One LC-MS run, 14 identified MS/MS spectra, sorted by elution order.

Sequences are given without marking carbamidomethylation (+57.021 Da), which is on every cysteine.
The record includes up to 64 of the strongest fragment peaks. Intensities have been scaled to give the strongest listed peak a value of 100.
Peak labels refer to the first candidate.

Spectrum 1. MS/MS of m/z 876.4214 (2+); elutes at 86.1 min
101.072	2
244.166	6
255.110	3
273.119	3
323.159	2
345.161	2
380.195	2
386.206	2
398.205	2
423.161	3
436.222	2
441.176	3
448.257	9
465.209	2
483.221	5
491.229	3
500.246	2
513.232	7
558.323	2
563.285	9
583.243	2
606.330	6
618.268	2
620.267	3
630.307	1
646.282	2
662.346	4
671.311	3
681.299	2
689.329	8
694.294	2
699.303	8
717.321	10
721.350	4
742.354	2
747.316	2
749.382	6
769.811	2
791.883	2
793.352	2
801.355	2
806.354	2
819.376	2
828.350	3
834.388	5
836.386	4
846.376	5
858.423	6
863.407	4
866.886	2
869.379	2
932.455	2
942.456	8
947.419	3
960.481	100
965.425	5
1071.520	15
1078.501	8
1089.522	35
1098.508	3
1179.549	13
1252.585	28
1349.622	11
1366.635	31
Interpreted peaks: 244.17 is y2, 448.26 is y4, 563.29 is y5, 662.35 is y6, 749.38 is y7, 960.48 is y9, 1089.52 is y10, 1252.59 is y11, 1366.64 is y12, 273.12 is b3, 386.21 is b4, 500.25 is b5, 1071.52 is y10-H2O, 255.11 is b3-H2O, 483.22 is b5-NH3, 646.28 is b6-NH3, 398.21 is internal PNSV, 513.23 is internal PNSVD, 101.07 is immonium Q
Suggested sequence: GSQLNYEPNSVDGFPK
Chance of being right: 99%
Alternatives: none
Modified residues: none | Mass error: +6.9 ppm | Protein: Peroxisomal catalase (Q9XZD5)

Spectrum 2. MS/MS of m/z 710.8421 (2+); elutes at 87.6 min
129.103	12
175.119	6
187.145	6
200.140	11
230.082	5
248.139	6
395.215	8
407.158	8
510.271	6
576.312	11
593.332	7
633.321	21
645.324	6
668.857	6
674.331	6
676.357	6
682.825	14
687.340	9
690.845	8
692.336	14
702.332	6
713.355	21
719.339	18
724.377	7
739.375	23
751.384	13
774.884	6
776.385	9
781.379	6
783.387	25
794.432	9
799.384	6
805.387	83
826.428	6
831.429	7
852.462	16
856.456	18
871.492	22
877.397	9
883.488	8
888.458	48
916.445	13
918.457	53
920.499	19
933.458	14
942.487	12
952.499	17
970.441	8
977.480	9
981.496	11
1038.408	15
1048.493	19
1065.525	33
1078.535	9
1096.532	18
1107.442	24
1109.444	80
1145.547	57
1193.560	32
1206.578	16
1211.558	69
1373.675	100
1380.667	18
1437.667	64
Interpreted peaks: 593.33 is y5, 933.46 is y8, 1048.49 is y9, 1145.55 is b10, 129.10 is y1-H2O, 576.31 is y5-NH3, 916.45 is y8-NH3, 248.14 is a2, 702.33 is precursor-NH3++
Suggested sequence: QFPDQPDFVAEK
Chance of being right: 90%
Alternatives: none
Modified residues: none | Mass error: +1.8 ppm

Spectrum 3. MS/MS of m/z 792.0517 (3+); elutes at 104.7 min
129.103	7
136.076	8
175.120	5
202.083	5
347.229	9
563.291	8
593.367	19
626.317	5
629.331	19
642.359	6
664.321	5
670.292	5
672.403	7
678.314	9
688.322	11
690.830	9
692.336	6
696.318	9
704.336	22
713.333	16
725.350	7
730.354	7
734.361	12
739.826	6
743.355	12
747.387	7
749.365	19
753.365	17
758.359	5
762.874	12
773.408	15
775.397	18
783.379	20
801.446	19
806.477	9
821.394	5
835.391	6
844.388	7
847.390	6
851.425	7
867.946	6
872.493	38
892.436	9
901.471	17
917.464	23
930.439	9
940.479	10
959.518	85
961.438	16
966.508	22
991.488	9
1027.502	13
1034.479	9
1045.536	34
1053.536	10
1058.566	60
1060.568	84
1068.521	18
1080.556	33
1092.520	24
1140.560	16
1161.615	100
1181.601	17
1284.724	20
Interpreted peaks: 347.23 is y3, 593.37 is y5, 806.48 is y7, 966.51 is y8, 1080.56 is y9, 1181.60 is y10, 202.08 is b2, 688.32 is b7, 835.39 is b8, 129.10 is y1-H2O
Suggested sequence: SNAADKTFGEATTNCNVFVTVK
Chance of being right: 90%
Alternatives: none
Modified residues: only the fixed ones | Mass error: +2.6 ppm

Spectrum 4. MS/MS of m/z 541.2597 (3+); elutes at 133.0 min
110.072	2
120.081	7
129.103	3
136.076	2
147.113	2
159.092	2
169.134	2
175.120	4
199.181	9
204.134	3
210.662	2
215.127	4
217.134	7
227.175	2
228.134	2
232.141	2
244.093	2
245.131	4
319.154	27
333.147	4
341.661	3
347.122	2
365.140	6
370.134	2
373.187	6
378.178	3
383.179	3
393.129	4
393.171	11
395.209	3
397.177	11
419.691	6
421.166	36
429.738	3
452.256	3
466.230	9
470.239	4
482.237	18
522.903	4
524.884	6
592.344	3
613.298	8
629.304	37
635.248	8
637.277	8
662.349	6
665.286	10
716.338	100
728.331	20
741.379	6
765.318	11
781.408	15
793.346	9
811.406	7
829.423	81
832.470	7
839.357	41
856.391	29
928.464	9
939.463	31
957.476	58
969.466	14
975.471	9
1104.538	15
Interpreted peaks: 175.12 is y1, 232.14 is y2, 395.21 is y3, 482.24 is y4, 629.30 is y5, 716.34 is y6, 829.42 is y7, 793.35 is b7, 397.18 is b7++, 378.18 is y3-NH3, 811.41 is y7-H2O, 421.17 is b4-H2O, 110.07 is immonium H, 120.08 is immonium F, 136.08 is immonium Y, 159.09 is immonium W
Suggested sequence: M[Oxidation]GPHPWALSFSYGR
Chance of being right: 99%
Alternatives: none
Modified residues: oxidation on M1 | Mass error: +4.0 ppm | Protein: Fructose-bisphosphate aldolase (BN1205_061240, B9Q741)

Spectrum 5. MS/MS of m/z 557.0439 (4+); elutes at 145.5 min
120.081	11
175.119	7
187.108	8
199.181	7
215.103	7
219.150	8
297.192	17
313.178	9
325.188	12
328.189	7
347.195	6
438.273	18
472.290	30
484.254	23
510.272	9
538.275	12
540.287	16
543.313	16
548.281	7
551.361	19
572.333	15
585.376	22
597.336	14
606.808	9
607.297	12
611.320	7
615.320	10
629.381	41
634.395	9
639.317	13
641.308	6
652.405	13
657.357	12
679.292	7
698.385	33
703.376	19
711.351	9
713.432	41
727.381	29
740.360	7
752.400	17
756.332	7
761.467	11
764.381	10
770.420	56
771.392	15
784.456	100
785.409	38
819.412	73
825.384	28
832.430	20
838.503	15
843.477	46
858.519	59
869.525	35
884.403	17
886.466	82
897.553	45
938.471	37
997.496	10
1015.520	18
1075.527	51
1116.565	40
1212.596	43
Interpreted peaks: 175.12 is y1, 510.27 is y4, 711.35 is y6, 825.38 is y7, 938.47 is y8, 1075.53 is y9, 538.28 is y9++, 1212.60 is y10, 606.81 is y10++, 727.38 is y13++, 819.41 is y15++, 219.15 is a2, 120.08 is immonium F
Suggested sequence: VFIIDPSGAIHHINNSTYAR
Chance of being right: 90%
Alternatives: none
Modified residues: none | Mass error: +3.4 ppm | Protein: phosphatidate phosphatase (BN1205_024900, A0A0F7V1Z0)
Apparently also in the isolation window: DVLAQLPSLR [z=2] - 215.10 is b2, 328.19 is b3, 472.29 is y4, 585.38 is y5, 713.43 is y6, 897.55 is y8

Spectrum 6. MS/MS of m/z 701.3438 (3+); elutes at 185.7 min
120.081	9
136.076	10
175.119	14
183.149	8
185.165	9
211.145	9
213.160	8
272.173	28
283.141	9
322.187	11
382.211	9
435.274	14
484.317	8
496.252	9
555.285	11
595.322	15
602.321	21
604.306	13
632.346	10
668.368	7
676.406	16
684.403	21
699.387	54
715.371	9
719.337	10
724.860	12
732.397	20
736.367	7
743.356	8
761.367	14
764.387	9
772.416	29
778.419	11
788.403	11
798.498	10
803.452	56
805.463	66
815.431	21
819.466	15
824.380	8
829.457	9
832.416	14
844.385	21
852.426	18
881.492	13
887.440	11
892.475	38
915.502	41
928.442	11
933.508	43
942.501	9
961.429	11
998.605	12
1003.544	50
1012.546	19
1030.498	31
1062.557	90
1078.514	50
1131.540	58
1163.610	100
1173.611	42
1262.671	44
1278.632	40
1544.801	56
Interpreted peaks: 175.12 is y1, 496.25 is y4, 595.32 is y5, 805.46 is y7, 136.08 is immonium Y
Suggested sequence: DDYIGM[Oxidation]ADVTLSPIVYGTR
Chance of being right: 90%
Alternatives: none
Modified residues: oxidation on M6 | Mass error: +2.8 ppm
Apparently also in the isolation window: VLATVAPGQVTEEQQLLFR [z=3] - 213.16 is b2, 322.19 is y2, 435.27 is y3, 484.32 is b5, 1062.56 is y8, 1163.61 is y9, 1262.67 is y10

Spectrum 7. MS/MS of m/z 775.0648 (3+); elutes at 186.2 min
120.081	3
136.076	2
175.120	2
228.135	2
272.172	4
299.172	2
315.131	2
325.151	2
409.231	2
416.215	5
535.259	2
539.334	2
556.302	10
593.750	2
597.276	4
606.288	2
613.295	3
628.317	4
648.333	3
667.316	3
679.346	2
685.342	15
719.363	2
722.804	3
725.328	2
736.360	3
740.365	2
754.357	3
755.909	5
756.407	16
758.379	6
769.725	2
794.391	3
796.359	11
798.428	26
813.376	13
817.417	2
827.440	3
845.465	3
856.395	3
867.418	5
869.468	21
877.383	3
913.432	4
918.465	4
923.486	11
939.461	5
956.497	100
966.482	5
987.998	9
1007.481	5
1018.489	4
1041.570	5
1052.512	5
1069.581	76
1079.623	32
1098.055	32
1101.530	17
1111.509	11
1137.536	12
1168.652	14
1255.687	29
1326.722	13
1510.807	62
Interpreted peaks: 175.12 is y1, 272.17 is y2, 409.23 is y3, 556.30 is y4, 685.34 is y5, 798.43 is y6, 869.47 is y7, 956.50 is y8, 1069.58 is y9, 1168.65 is y10, 1255.69 is y11, 1326.72 is y12, 1510.81 is y14, 755.91 is y14++, 299.17 is b3, 613.30 is b6, 813.38 is b8, 939.46 is y8-NH3, 796.36 is b8-NH3, 315.13 is internal ANE, 120.08 is immonium F
Suggested sequence: LANANEAEPSASVISALEFHPR
Chance of being right: 99%
Alternatives: none
Modified residues: none | Mass error: +5.2 ppm | Protein: U3 small nucleolar RNA-associated protein 18 (BN1205_062420, B9Q6Q1)

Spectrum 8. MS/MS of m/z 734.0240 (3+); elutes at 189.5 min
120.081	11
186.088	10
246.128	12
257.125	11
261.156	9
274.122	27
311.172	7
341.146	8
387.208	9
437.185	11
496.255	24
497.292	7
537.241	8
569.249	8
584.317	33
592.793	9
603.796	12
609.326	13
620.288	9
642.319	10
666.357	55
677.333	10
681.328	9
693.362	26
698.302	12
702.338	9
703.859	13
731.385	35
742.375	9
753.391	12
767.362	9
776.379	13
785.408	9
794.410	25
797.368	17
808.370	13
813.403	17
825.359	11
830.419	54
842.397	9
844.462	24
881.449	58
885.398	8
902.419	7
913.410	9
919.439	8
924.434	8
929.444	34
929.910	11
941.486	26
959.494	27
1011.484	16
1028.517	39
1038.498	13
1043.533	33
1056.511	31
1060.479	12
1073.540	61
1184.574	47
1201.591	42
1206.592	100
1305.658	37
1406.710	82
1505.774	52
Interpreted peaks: 261.16 is y2, 584.32 is y5, 731.39 is y6, 844.46 is y7, 959.49 is y8, 1073.54 is y9, 1201.59 is y10, 274.12 is b2, 387.21 is b3, 941.49 is y8-H2O, 1056.51 is y9-NH3, 1184.57 is y10-NH3, 592.79 is y10-NH3++, 246.13 is a2, 437.19 is internal CLY, 120.08 is immonium F
Suggested sequence: ICLYTSNFQNDLFSHVNK
Chance of being right: 99%
Alternatives: none
Modified residues: only the fixed ones | Mass error: +3.8 ppm | Protein: CRAL-TRIO domain-containing protein C3H8.02 (BN1205_060220, B9PVW9)

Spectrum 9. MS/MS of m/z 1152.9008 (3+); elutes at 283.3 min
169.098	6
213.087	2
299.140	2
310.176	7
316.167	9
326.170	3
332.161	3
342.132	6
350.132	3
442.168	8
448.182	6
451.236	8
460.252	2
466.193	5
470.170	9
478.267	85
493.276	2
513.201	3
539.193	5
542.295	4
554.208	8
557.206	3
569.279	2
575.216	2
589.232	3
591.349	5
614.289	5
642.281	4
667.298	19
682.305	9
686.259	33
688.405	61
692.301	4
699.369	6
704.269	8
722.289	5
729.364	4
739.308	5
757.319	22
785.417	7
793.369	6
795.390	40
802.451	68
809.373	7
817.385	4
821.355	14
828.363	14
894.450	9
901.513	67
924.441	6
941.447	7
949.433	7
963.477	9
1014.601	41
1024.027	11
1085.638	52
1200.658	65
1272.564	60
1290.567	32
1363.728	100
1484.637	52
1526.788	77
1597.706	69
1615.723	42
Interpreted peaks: 310.18 is y2, 478.27 is y4, 591.35 is y5, 688.41 is y6, 802.45 is y7, 901.51 is y8, 1014.60 is y9, 1085.64 is y10, 1200.66 is y11, 1363.73 is y12, 1526.79 is y13, 575.22 is b5, 722.29 is b6, 821.36 is b7, 949.43 is b8, 1290.57 is b11, 1615.72 is b14, 785.42 is y7-NH3, 470.17 is b4-H2O, 557.21 is b5-H2O, 704.27 is b6-H2O, 1272.56 is b11-H2O, 1484.64 is b13-H2O, 1597.71 is b14-H2O, 169.10 is internal PA, 213.09 is internal DP, 316.17 is internal PAF, 326.17 is internal PDL, 332.16 is internal PAY, 342.13 is internal PED, 513.20 is internal YYDA, 542.30 is internal PLPAY, 554.21 is internal PEDPD, 589.23 is internal FYYD, 667.30 is internal PEDPDL, 757.32 is internal PAFYYD
Suggested sequence: EPTCSFVKPEDPDLPAFYYDAIVNPLPAYK
Chance of being right: 99%
Alternatives: none
Modified residues: only the fixed ones | Mass error: +4.9 ppm | Protein: Pre-mRNA processing splicing factor PRP8 (BN1205_023800, B6KJP5)

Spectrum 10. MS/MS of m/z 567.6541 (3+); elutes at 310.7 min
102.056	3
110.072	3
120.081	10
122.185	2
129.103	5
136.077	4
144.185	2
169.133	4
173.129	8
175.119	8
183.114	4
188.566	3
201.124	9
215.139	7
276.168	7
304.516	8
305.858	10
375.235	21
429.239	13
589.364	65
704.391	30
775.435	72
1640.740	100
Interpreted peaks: 175.12 is y1, 276.17 is y2, 375.24 is y3, 589.36 is y5, 704.39 is y6, 775.44 is y7, 201.12 is b2, 183.11 is b2-H2O, 173.13 is a2, 215.14 is internal TL, 429.24 is internal SLLD, 102.06 is immonium E
Suggested sequence: LSLLDAALEADTLVTR
Chance of being right: 90%
Alternatives: none
Modified residues: none | Mass error: +2.9 ppm | Protein: Glutamic acid-rich protein, putative (BN1205_082990, V4ZNF6)

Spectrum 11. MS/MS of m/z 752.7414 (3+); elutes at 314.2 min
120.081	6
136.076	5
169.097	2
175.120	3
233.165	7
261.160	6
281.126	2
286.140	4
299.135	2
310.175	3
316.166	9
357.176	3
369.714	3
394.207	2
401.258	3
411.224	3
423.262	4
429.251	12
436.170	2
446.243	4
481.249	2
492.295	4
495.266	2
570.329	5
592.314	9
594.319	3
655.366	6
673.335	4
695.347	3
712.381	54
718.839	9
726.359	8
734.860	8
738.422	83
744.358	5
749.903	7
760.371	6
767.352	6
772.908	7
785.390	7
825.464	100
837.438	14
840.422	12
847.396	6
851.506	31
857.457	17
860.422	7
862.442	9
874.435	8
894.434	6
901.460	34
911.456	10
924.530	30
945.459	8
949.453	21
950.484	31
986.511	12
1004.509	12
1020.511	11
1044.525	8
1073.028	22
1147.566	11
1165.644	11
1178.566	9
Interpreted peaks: 310.18 is y2, 423.26 is y3, 570.33 is y4, 738.42 is y6, 369.71 is y6++, 851.51 is y7, 1165.64 is y10, 261.16 is b2, 446.24 is b4, 744.36 is b7, 857.46 is b8, 1020.51 is b9, 726.36 is b7-H2O, 840.42 is b8-NH3, 233.17 is a2, 281.13 is internal PNS-H2O, 299.14 is internal PNS, 316.17 is internal PAF, 429.25 is internal LPAF, 592.31 is internal PAFLY, 120.08 is immonium F, 136.08 is immonium Y
Suggested sequence: FLANPNSLYANSLLPAFLYK
Chance of being right: 99%
Alternatives: none
Modified residues: none | Mass error: +1.5 ppm | Protein: BOS complex subunit NCLN (BN1205_024450, A0A0F7UX60)

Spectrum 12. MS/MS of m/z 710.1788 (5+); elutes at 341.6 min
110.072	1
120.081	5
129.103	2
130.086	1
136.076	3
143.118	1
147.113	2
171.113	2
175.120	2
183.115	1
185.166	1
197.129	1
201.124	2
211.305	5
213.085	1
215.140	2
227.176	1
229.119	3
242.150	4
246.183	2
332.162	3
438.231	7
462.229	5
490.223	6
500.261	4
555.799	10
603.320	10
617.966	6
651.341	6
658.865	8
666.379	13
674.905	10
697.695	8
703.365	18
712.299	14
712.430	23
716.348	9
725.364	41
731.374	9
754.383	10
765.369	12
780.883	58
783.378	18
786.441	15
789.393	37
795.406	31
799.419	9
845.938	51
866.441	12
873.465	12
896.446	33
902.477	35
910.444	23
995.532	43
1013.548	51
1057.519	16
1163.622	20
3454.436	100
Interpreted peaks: 147.11 is y1, 246.18 is y2, 603.32 is y11++, 725.36 is y13++, 789.39 is y14++, 845.94 is y15++, 902.48 is y16++, 229.12 is b2, 1013.55 is b9, 555.80 is b10++, 129.10 is y1-H2O, 130.09 is y1-NH3, 716.35 is y13-H2O++, 780.88 is y14-NH3++, 666.38 is b6-H2O, 995.53 is b9-H2O, 1163.62 is b11-H2O, 799.42 is b15-H2O++, 201.12 is a2, 143.12 is internal AV-CO, 171.11 is internal AV, 197.13 is internal LT-H2O, 213.09 is internal DP, 215.14 is internal LT, 227.18 is internal LL, 242.15 is internal LQ, 332.16 is internal PAY, 120.08 is immonium F, 136.08 is immonium Y
Suggested sequence: EVLKDVLTDPAYSALQLLQEDDFDKAAQLAVK
Chance of being right: 90%
Alternatives: none
Modified residues: none | Mass error: +2.0 ppm | Protein: Succinate--CoA ligase [ADP-forming] subunit beta, mitochondrial (BN1205_093800, A0A0F7V455)

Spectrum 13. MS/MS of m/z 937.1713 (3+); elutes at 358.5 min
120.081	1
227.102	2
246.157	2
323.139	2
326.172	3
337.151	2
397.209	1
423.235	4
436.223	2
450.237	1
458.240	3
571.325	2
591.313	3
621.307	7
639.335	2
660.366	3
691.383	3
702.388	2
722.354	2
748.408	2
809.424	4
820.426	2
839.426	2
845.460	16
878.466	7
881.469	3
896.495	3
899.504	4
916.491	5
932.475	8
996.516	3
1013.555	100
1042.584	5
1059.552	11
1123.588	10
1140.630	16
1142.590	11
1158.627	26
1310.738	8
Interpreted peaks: 748.41 is y7, 845.46 is y8, 423.24 is y8++, 916.49 is y9, 1013.56 is y10, 1142.59 is y11, 227.10 is b2, 896.50 is b8, 1059.55 is b9, 1158.63 is b10, 996.52 is y10-NH3, 337.15 is b3-H2O, 450.24 is b4-H2O, 660.37 is b6-H2O, 878.47 is b8-H2O, 1140.63 is b10-H2O, 326.17 is internal VPE, 397.21 is internal PEVA, 639.34 is internal PEVALE, 691.38 is internal PLFAYV, 120.08 is immonium F
Suggested sequence: EPQLPLFAYVPEVALEPAPAGQGLFR
Chance of being right: 90%
Alternatives: none
Modified residues: none | Mass error: +2.5 ppm

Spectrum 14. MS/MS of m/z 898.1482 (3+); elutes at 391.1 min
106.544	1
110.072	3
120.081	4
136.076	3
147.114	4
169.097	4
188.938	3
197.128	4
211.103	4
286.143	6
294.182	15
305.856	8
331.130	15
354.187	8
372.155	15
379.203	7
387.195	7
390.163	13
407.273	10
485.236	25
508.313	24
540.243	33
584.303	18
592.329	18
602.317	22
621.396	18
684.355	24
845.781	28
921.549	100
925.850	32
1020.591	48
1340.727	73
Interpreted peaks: 147.11 is y1, 294.18 is y2, 407.27 is y3, 508.31 is y4, 621.40 is y5, 921.55 is y8, 1020.59 is y9, 390.16 is b4, 602.32 is b6, 372.16 is b4-H2O, 485.24 is b5-H2O, 584.30 is b6-H2O, 684.36 is b7-NH3, 169.10 is internal PA, 197.13 is internal VP, 540.24 is internal PANAAD, 120.08 is immonium F
Suggested sequence: SSNTLVVPANAADITSMVTQALTIFK
Chance of being right: 90%
Alternatives: none
Modified residues: none | Mass error: +2.8 ppm | Protein: SPFH domain / Band 7 family domain-containing protein (BN1205_052940, B9QHD7)

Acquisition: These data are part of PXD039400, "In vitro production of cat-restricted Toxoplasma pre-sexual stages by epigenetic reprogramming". Organisms in this study: Homo sapiens and Toxoplasma gondii RH. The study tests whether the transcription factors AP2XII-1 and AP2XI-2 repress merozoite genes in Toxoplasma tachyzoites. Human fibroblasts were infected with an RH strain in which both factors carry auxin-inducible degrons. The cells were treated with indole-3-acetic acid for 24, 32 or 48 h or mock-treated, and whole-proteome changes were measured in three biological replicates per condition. Proteins were subjected to digestion with trypsin. The data come from Q Exactive HF.